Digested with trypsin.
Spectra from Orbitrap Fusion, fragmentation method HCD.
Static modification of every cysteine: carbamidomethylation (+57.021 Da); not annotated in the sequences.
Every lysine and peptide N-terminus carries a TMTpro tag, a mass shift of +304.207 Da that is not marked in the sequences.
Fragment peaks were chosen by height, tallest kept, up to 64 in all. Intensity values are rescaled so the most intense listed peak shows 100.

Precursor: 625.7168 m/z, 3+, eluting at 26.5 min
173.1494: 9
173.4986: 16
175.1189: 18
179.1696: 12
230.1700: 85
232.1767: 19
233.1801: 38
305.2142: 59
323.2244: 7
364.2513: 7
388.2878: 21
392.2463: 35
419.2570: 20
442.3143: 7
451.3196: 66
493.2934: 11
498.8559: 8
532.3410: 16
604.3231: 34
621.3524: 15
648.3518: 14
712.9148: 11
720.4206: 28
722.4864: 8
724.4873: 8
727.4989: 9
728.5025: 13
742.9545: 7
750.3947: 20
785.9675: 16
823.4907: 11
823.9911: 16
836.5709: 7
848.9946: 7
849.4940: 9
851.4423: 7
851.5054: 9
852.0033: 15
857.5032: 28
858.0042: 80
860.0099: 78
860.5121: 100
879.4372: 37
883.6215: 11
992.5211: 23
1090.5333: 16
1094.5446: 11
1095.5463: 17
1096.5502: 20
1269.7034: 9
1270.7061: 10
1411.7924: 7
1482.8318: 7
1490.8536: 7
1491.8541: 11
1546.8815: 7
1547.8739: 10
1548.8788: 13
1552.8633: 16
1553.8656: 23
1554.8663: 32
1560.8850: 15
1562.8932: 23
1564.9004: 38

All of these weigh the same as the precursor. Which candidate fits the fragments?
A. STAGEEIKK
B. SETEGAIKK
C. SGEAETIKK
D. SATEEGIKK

STAGEEIKK, choice A.

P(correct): 99%
Interpreted peaks: 305.2142 [tag ion], 364.2513 [a1], 392.2463 [b1], 442.3143 [y2++], 451.3196 [y1], 493.2934 [b2], 498.8559 [y3++], 621.3524 [b4], 712.9148 [b8++], 750.3947 [b5], 851.4423 [a6], 879.4372 [b6], 883.6215 [y2], 992.5211 [b7]